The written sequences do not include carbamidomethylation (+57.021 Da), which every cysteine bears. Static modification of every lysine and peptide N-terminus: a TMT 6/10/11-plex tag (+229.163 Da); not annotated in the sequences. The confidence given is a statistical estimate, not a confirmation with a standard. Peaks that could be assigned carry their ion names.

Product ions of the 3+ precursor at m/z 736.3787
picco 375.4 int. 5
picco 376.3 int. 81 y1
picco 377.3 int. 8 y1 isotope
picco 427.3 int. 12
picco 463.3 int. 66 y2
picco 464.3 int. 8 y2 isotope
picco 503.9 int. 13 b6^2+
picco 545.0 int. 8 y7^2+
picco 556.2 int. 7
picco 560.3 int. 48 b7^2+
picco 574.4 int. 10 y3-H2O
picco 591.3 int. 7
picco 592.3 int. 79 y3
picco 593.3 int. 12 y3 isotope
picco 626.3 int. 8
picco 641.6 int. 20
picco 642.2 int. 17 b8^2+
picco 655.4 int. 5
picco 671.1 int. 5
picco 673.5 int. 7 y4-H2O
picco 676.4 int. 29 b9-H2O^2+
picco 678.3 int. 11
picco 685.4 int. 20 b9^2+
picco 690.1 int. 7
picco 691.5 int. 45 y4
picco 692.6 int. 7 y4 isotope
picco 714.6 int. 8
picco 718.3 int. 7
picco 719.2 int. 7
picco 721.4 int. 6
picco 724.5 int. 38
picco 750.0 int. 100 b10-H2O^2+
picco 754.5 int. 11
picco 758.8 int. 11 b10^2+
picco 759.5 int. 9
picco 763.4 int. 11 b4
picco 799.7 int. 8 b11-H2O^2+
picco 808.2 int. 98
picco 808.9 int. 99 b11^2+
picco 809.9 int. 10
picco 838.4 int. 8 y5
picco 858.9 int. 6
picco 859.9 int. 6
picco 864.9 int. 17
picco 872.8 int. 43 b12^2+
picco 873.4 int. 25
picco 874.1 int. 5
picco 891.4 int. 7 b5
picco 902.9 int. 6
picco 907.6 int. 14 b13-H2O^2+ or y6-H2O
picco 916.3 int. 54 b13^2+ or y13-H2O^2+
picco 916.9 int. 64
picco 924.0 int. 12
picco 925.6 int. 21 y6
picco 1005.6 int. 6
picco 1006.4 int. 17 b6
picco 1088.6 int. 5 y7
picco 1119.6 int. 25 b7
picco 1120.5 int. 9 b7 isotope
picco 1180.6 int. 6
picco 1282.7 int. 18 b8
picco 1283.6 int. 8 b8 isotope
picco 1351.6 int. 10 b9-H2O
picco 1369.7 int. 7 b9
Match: EQEFQDIYSFVESK - 99%
Formula: C95[13C]8H153N19[15N]2O32; Calculated mass: 2206.1200 Da; Precursor error: -2.6 ppm; Explained intensity: 68%; Bond coverage: 10 of 13; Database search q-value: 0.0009; Precursor neutral mass: 2206.114 Da

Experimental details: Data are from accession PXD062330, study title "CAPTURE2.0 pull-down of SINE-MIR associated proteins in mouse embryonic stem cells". Organism: Mus musculus. CAPTURE2.0 biotin pull-down eluates digested on S-Trap micro columns, TMTsixplex labelled and pooled; nanoLC on ACQUITY BEH C18 column coupled to Orbitrap Eclipse Tribrid, LC-MS/MS. Sample details: strain: embryonic stem cells; material: cells; extract: CAPTURE2.0 biotin pull-down (biotinylated dCas9 with MIR-targeting sgRNAs). Peptides were generated by digestion with trypsin. These are CID spectra acquired on Orbitrap Eclipse. Fragments were measured at unit resolution, so match them within 0.5 m/z.